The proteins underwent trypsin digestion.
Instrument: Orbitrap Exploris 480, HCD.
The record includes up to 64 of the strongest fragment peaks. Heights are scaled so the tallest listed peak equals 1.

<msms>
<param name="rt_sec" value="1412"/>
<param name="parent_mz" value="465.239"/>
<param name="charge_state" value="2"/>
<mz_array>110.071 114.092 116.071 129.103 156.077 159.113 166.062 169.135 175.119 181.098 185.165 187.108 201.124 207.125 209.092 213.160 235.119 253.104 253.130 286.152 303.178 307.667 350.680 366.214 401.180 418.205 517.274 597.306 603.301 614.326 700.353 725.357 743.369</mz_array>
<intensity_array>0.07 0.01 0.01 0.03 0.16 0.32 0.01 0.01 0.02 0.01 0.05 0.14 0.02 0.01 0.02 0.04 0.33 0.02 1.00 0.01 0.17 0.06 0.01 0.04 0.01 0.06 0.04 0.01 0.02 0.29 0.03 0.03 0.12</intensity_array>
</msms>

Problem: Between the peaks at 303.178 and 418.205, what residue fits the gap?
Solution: The spacing of 115.027 matches aspartate (D), whose residue mass is 115.027.

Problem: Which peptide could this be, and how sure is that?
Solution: SVEPVDQR (prob. 99%)

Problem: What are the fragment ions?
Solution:
m/z 159.113: a(2)
m/z 614.326: y(5)
m/z 303.178: y(2)
m/z 187.108: b(2)
m/z 743.369: y(6)
m/z 418.205: y(3)
m/z 307.667: y(5) 2+
m/z 517.274: y(4)
m/z 725.357: y(6)-H2O
m/z 175.119: y(1)
m/z 286.152: y(2)-NH3
m/z 597.306: y(5)-NH3
m/z 401.180: y(3)-NH3

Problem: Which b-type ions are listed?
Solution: b2.